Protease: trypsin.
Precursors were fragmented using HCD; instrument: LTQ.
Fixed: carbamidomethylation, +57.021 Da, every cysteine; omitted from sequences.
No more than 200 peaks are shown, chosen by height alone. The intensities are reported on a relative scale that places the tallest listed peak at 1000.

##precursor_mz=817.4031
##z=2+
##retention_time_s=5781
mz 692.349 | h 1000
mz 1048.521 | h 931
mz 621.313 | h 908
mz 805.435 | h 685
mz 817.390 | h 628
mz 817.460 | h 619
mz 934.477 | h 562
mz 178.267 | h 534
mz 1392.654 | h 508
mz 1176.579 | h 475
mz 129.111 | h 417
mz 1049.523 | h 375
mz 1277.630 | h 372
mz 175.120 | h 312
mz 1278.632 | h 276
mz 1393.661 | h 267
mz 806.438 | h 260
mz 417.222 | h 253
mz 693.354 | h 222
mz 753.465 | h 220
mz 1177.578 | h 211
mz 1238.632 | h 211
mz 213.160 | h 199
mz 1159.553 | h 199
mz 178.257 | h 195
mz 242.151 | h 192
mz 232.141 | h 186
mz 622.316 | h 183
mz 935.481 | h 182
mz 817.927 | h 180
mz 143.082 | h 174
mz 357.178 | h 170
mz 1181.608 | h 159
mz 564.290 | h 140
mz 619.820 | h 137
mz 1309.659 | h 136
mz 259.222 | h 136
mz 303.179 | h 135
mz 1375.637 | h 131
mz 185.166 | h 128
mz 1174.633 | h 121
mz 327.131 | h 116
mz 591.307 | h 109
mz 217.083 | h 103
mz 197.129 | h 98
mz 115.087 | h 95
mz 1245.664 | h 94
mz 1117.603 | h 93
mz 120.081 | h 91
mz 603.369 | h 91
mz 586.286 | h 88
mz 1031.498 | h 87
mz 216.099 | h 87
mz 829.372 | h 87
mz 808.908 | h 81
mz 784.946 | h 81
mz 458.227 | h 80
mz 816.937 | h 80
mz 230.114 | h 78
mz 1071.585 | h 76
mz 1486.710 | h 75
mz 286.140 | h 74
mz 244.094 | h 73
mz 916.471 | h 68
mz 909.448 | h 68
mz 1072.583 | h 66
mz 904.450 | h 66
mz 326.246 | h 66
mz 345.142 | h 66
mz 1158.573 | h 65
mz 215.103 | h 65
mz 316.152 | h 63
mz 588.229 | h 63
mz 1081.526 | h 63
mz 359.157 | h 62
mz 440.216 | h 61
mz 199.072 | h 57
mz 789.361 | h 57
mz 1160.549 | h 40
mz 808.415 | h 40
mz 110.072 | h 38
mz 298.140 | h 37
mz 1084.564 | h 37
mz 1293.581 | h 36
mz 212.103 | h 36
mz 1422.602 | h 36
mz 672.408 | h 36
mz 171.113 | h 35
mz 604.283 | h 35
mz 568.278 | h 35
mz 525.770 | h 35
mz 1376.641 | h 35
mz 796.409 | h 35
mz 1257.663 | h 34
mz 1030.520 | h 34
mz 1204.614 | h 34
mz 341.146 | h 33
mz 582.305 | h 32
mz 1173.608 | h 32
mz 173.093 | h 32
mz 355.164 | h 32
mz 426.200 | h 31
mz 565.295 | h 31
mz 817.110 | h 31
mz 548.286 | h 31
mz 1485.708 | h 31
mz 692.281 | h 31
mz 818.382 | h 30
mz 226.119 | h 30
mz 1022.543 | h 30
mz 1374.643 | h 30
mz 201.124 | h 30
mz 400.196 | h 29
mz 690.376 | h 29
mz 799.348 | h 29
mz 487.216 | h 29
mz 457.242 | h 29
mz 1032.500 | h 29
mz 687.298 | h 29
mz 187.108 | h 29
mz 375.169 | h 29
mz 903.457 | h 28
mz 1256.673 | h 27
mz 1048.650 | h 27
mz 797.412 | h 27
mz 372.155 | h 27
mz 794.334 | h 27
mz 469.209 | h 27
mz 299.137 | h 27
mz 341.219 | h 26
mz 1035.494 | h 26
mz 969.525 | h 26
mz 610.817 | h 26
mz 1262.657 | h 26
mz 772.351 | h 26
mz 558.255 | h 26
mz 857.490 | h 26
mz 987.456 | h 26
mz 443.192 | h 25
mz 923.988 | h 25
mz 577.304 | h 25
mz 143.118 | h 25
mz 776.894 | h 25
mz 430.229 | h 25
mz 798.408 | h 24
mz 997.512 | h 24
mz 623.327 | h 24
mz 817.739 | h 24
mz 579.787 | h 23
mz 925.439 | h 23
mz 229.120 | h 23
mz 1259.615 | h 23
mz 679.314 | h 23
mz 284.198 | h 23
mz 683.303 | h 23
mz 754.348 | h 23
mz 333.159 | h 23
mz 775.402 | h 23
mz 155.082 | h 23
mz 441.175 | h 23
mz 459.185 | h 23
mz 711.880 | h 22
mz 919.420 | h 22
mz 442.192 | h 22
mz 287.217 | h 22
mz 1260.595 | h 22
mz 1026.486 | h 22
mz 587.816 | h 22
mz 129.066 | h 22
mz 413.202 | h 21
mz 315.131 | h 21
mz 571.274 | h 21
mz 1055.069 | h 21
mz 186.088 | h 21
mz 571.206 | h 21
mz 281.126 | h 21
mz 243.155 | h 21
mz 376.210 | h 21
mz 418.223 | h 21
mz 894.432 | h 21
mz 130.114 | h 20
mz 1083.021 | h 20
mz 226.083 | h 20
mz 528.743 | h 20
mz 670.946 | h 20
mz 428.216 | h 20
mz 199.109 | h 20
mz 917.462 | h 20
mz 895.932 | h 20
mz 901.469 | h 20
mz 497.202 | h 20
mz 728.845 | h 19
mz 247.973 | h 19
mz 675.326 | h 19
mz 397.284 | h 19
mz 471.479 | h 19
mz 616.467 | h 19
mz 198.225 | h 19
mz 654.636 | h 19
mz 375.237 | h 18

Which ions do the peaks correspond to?
a2	115.09
imm(F)	120.08
int(AG)	129.07
b2	143.08
int(AV-CO)	143.12
int(AV)	171.11
y1	175.12
int(NA)	186.09
int(VD-CO)	187.11
int(DT-H2O)	199.07
int(TQ-H2O)	212.10
int(VD)	215.10
int(NE-CO)	216.10
int(DT)	217.08
int(NE-H2O)	226.08
int(TQ)	230.11
y2	232.14
b3	242.15
b3 isotope	243.16
int(NE)	244.09
int(AVD)	286.14
int(VDT-H2O)	298.14
y3	303.18
int(VDT)	316.15
int(DTQ-H2O)	327.13
int(FNA)	333.16
int(DTQ)	345.14
b4	357.18
int(QNE)	372.16
y4-NH3	400.20
y4	417.22
y4 isotope	418.22
int(NELA)	428.22
a5	430.23
b5-H2O	440.22
b5	458.23
int(DTQN)	459.19
y5	564.29
y5 isotope	565.30
b6-H2O	568.28
y11-H2O++	579.79
b6	586.29
y6-NH3	604.28
y6	621.31
y6 isotope	622.32
y7-NH3	675.33
b7-NH3	683.30
y7	692.35
y7 isotope	693.35
y8	805.44
y8 isotope	806.44
b8	829.37
y9-H2O	916.47
y9	934.48
y9 isotope	935.48
y10-NH3	1031.50
y10-NH3 isotope	1032.50
y10	1048.52
y10 isotope	1049.52
y11-H2O	1158.57
y11-NH3	1159.55
y11-NH3 isotope	1160.55
y11	1176.58
y11 isotope	1177.58
y12-H2O	1259.62
y12-NH3	1260.60
y12	1277.63
y12 isotope	1278.63
y13-H2O	1374.64
y13-NH3	1375.64
y13-NH3 isotope	1376.64
y13	1392.65
y13 isotope	1393.66

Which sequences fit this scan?
AAVDTQNELAGFNAGR
Confidence: confident
Competing matches: none

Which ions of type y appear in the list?
y1, y2, y3, y4, y5, y6, y7, y8, y9, y10, y11, y12 and y13.

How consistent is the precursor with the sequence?
With a calculated m/z of 817.4001, the error comes to +3.7 ppm.

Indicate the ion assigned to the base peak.
The peak at m/z 692.349 is y7: the last 7 residues (AGFNAGR), charge 1+.